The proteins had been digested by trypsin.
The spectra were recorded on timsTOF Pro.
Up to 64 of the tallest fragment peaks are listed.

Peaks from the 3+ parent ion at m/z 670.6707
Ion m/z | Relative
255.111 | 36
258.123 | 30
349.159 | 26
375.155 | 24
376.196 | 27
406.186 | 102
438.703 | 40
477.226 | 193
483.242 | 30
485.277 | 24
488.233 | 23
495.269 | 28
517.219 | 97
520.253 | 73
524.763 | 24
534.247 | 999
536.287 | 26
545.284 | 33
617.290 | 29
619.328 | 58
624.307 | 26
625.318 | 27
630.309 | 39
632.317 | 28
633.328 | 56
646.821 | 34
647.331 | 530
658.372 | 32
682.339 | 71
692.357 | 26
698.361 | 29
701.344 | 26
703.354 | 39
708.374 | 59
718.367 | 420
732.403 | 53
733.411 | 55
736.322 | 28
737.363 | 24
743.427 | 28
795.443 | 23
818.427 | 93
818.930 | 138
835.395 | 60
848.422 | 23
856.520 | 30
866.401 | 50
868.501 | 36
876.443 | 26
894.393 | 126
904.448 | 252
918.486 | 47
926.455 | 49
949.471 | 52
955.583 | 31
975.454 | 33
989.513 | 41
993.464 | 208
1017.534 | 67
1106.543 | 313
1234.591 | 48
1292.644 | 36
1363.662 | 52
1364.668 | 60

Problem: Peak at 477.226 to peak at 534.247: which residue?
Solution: Measured gap 57.021 versus residue mass 57.021: a match to glycine (G).

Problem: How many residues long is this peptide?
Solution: Its length is 19 residues.

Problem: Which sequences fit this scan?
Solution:
1. SATDPVGHEVIWALGAGC[Propionamide]R (confidence 0.99)

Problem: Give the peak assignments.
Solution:
- 258.123: internal WA
- 349.159: y2
- 375.155: b4
- 406.186: y3
- 438.703: b9-18^2
- 477.226: y4
- 488.233: b10-18^2
- 517.219: y5-17
- 520.253: internal PVGHE
- 534.247: y5
- 630.309: y6-17
- 646.821: b12^2
- 647.331: y6
- 682.339: b13^2
- 701.344: y7-17
- 718.367: y7
- 818.427: y15^2
- 818.930: y15^2 13C
- 866.401: a9
- 894.393: b9
- 904.448: y8
- 926.455: y17^2
- 975.454: b10-18
- 993.464: b10
- 1017.534: y9
- 1106.543: b11
- 1292.644: b12
- 1363.662: b13
- 1364.668: y12-18

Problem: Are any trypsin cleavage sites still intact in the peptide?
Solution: Zero.

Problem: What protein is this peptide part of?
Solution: F-box only protein 41 (FBXO41, Q8TF61), residues 693 to 711.